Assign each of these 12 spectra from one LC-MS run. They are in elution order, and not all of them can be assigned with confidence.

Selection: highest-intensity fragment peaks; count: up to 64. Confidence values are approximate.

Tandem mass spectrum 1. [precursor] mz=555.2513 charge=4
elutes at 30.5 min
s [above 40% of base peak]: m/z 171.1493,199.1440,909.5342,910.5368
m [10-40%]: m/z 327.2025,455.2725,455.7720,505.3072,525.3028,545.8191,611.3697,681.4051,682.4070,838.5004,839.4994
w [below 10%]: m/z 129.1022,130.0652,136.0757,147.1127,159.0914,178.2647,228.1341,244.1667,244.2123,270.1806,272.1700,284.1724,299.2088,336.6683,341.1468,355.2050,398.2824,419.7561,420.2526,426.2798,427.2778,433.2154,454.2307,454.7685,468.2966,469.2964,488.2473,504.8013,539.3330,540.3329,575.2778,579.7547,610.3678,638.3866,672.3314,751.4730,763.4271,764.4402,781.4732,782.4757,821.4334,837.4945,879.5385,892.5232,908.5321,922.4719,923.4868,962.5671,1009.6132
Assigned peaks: 136.08 imm(Y) | 159.09 imm(W) | 272.17 y2 | 336.67 y6++ | 488.25 y4 | 575.28 y5 | 579.75 b10++ | 672.33 y6
Rank 1: HYKTTPEADDWSNPSSEPR with an M+1 precursor (leaning)

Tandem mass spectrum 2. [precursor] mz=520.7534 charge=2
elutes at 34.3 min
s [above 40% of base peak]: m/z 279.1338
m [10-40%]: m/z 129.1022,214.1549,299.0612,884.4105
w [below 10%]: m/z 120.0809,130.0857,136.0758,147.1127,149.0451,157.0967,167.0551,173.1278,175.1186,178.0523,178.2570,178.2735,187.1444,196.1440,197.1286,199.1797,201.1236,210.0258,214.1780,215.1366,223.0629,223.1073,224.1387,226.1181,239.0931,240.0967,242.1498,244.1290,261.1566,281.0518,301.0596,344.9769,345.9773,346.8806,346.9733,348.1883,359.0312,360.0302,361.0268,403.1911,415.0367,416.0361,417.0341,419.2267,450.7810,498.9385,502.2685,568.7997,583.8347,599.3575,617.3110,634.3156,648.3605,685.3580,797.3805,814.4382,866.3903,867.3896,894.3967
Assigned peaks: 129.10 a1 | 130.09 y1-NH3 | 136.08 imm(Y) | 147.11 y1 | 157.10 b1 | 226.12 b2-H2O | 244.13 b2 | 261.16 y2 | 348.19 y3 | 419.23 y4 | 634.32 y6 | 797.38 y7 | 867.39 y8-NH3 | 884.41 y8 | 894.40 b8
Rank 1: (carb)-LSYNTASNK (fairly confident)
Molecular formula: C43H69N13O17
Monoisotopic mass: 1039.4934 Da
Error: -1.1 ppm
Intensity explained: 19%
Source protein: Large ribosomal subunit protein eL34 (Rpl34, Q9D1R9)
Order not fixed by the main ion series: N4-T5

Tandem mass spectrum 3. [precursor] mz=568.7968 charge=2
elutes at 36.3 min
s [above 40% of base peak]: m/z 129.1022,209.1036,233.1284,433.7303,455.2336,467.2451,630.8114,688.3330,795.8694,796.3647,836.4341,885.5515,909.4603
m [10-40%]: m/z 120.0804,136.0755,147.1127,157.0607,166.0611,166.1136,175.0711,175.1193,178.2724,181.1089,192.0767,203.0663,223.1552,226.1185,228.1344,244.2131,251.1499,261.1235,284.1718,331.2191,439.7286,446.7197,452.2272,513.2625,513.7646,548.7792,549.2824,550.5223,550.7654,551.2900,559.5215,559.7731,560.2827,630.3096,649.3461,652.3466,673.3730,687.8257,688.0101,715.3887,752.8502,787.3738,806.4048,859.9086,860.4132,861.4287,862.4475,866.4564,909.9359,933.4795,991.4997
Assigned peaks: 136.08 imm(Y) | 175.12 y1 | 228.13 b2 | 446.72 y7-NH3++ | 455.23 y7++ | 560.28 precursor-NH3++ | 649.35 y5 | 909.46 y7
Rank 1: LNPYAK(carb)TMR (doubtful)

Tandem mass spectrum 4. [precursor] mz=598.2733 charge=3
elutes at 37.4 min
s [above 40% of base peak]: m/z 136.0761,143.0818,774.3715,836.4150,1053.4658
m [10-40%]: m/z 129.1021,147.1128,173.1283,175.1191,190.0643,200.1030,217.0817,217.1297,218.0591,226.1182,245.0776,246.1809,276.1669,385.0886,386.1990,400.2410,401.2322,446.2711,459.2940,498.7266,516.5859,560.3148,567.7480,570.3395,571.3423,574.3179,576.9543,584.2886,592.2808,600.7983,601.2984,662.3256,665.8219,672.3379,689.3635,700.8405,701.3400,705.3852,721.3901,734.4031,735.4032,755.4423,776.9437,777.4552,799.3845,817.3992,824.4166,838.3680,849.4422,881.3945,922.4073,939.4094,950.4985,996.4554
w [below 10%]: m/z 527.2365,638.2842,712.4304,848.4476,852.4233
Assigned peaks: 136.08 imm(Y) | 175.12 y1 | 276.17 y2 | 446.27 y4 | 560.31 y5 | 638.28 b5 | 672.34 y6-NH3 | 689.36 y6 | 838.37 b7 | 852.42 y7 | 939.41 b8
Rank 1: LEEHEAETYENGLTR with an M+2 precursor (fairly confident)
Molecular formula: C75H115N21O30
Monoisotopic mass: 1789.8119 Da
Intensity explained: 16%
Source protein: Leucine-rich repeat-containing protein 19 (Lrrc19, Q8BZT5)
Order not fixed by the main ion series: L1-E5, A6-E7, G12-L13

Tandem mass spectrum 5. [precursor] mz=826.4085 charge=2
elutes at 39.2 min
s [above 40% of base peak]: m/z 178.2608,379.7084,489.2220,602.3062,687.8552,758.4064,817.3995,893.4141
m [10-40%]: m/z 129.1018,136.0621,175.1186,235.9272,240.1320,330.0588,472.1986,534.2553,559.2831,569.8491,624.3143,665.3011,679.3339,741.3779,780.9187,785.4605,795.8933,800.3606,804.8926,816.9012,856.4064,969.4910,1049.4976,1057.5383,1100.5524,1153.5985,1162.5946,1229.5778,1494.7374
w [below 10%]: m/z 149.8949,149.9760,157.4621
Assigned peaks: 175.12 y1 | 379.71 y6++ | 472.20 y4-NH3 | 489.22 y4 | 534.26 b4 | 559.28 y9++ | 602.31 y5 | 665.30 b5 | 679.33 y11-NH3++ | 687.86 y11++ | 741.38 y6-NH3 | 758.41 y6 | 816.90 precursor-H2O++ | 817.40 precursor-NH3++ | 856.41 y7-NH3 | 893.41 b7 | 969.49 y8-NH3 | 1049.50 b8 | 1162.59 b9 | 1229.58 y10-NH3
Rank 1: FEKEMIDRIPC(cam)GR with an M+1 precursor (confident)
Molecular formula: C70H115N21O21S2
Monoisotopic mass: 1649.8018 Da
Intensity explained: 68%
Source protein: 2,4-dienoyl-CoA reductase [(3E)-enoyl-CoA-producing], mitochondrial (Decr1, Q9CQ62)
Order not fixed by the main ion series: F1-E2, K3-E4, I6-D7, P10-G12

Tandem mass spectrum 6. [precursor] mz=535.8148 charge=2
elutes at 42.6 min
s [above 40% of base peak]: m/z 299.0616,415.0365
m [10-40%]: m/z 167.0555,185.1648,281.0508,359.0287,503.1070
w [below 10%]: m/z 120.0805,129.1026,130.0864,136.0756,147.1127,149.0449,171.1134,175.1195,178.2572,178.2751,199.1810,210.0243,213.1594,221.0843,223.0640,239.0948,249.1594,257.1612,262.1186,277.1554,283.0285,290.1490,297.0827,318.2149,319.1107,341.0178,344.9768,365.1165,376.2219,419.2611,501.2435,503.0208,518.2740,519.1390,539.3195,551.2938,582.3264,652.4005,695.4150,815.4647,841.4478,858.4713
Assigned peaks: 129.10 y1-H2O | 130.09 y1-NH3 | 136.08 imm(Y) | 147.11 y1 | 185.16 a2 | 213.16 b2 | 318.21 y2 | 376.22 b3 | 419.26 y3 | 582.33 y4 | 695.42 y5 | 841.45 y6-NH3 | 858.47 y6
Rank 1: IVYLYTK(carb)K (leaning)

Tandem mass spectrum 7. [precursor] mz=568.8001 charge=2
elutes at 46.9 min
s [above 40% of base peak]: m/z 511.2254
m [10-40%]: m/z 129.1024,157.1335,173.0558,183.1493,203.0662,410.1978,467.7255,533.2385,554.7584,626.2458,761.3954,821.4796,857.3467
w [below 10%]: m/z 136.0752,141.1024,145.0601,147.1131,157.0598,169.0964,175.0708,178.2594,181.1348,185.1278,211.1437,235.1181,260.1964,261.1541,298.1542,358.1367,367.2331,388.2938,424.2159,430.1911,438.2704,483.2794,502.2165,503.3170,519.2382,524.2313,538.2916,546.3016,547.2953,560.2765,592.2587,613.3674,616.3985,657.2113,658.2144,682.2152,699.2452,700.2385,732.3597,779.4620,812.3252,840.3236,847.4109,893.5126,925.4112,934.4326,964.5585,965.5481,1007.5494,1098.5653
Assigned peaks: 129.10 y1-H2O | 136.08 imm(Y) | 145.06 a1 | 147.11 y1 | 173.06 b1 | 260.20 y2 | 358.14 b3 | 388.29 y3 | 503.32 y4 | 560.28 precursor-NH3++ | 616.40 y5 | 779.46 y6 | 893.51 y7 | 964.56 y8
Rank 1: (carb)-EANYIDKIK (fairly confident)
Molecular formula: C50H81N13O17
Monoisotopic mass: 1135.5873 Da
Error: -1.5 ppm
Intensity explained: 19%
Source protein: Quinone oxidoreductase (Cryz, P47199)
Order not fixed by the main ion series: none

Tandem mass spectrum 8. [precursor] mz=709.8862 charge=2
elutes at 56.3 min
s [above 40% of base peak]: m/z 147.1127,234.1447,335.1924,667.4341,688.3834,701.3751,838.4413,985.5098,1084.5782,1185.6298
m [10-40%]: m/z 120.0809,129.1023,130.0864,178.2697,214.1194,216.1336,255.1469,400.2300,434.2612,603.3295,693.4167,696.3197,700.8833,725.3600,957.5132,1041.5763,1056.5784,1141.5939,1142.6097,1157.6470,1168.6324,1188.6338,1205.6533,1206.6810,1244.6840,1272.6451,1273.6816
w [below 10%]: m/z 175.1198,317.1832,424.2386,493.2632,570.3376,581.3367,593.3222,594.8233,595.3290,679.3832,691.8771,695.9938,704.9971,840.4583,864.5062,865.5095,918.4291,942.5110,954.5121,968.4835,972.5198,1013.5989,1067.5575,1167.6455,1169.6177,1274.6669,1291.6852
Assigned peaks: 120.08 imm(F) | 129.10 y1-H2O | 130.09 y1-NH3 | 147.11 y1 | 214.12 b2 | 216.13 y2-H2O | 234.14 y2 | 317.18 y3-H2O | 335.19 y3 | 434.26 y4 | 493.26 b8++ | 593.32 b10++ | 603.33 y10++ | 700.88 precursor-H2O++ | 701.38 precursor-NH3++ | 725.36 b6 | 838.44 b7 | 957.51 a8 | 968.48 b8-NH3 | 985.51 b8 | 1056.58 a9 | 1067.56 b9-NH3 | 1084.58 b9 | 1185.63 b10 | 1188.63 y10-NH3 | 1205.65 y10
Rank 1: (carb)-AVPREELFVTSK (leaning)

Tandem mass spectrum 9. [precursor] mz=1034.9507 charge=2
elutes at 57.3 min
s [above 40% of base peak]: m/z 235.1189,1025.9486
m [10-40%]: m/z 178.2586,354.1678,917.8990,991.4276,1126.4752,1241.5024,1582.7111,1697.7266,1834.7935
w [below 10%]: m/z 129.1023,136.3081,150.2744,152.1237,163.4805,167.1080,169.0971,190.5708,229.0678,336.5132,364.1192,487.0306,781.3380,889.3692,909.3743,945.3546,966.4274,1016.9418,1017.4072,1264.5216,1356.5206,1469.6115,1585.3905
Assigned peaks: 169.10 internal PA | 235.12 b2 | 354.17 b3-H2O | 889.37 b16-H2O++ | 909.37 y17-NH3++ | 917.90 y17++ | 966.43 y18++ | 991.43 y10 | 1025.95 precursor-H2O++ | 1241.50 y12 | 1356.52 y13 | 1469.61 y14 | 1582.71 y15 | 1697.73 y16 | 1834.79 y17
Rank 1: HPHDIIDDINSGAVEC(cam)PAS and a sodium ion in place of a proton (+21.982 Da), position not fixed by the fragments (doubtful)

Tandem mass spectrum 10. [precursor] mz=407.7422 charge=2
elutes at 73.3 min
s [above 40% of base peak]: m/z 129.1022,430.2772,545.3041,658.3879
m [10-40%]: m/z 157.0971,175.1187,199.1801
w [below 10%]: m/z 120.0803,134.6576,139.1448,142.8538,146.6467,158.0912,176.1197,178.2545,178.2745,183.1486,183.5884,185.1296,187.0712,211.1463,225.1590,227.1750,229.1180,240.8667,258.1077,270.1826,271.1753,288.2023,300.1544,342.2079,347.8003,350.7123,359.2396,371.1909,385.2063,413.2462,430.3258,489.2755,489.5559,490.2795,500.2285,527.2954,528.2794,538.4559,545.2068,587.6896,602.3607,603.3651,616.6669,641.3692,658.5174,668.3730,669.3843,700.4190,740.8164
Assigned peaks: 129.10 a1 | 157.10 b1 | 158.09 y1-NH3 | 175.12 y1 | 176.12 y1 isotope | 185.13 internal AL | 187.07 internal DA | 229.12 internal ID | 258.11 internal DAA | 270.18 b2 | 271.18 y2-NH3 | 288.20 y2 | 300.15 internal IDA | 359.24 y3 | 371.19 internal IDAA | 385.21 b3 | 413.25 y4-NH3 | 430.28 y4 | 527.30 y5-H2O | 528.28 y5-NH3 | 545.30 y5 | 658.39 y6
Rank 1: (carb)-IIDAALR (fairly confident)
Molecular formula: C35H63N11O11
Monoisotopic mass: 813.4709 Da
Error: -1.2 ppm
Intensity explained: 80%
Source protein: Cytochrome c oxidase subunit 5A, mitochondrial (Cox5a, P12787)
Order not fixed by the main ion series: none

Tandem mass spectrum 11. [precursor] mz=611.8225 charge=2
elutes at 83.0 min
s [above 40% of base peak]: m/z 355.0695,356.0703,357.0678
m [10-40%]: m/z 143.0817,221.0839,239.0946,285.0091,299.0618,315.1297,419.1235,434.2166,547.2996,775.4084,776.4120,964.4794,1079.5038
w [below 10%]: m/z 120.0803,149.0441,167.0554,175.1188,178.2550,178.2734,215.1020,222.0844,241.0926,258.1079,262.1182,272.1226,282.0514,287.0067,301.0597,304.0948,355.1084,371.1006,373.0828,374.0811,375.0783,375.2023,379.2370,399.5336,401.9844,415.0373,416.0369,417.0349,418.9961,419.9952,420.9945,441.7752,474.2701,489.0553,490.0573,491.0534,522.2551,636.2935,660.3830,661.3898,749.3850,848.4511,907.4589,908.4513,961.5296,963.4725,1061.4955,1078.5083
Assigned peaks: 120.08 imm(F) | 262.12 b2 | 375.20 b3 | 474.27 b4 | 522.26 y4 | 636.29 y5 | 749.39 y6 | 848.45 y7 | 961.53 y8
Rank 1: (carb)-AFIVLNPDYK (tentative)

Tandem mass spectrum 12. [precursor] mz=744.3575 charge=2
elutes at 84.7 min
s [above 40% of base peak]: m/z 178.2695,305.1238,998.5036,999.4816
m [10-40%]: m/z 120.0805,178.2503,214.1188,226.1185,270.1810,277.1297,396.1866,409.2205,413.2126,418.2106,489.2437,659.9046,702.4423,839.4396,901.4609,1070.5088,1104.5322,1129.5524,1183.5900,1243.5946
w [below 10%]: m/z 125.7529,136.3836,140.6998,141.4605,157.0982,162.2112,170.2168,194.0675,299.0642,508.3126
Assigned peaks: 120.08 imm(F) | 277.13 a3 | 305.12 b3 | 409.22 y3 | 418.21 b4 | 489.24 b5 | 839.44 y7 | 999.48 y8 | 1070.51 y9 | 1183.59 y10
Rank 1: (carb)-GGFLAC(cam)GPLYAYR (doubtful)

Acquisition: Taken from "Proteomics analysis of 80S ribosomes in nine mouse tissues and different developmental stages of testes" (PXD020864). The biological source of the sample is Mus musculus. Conditions of this sample: material: kidney; time: adult; extract: 80S ribosome (monosome) proteins. The digesting enzyme was trypsin. Fragmentation by HCD; spectra measured on Orbitrap Fusion Lumos.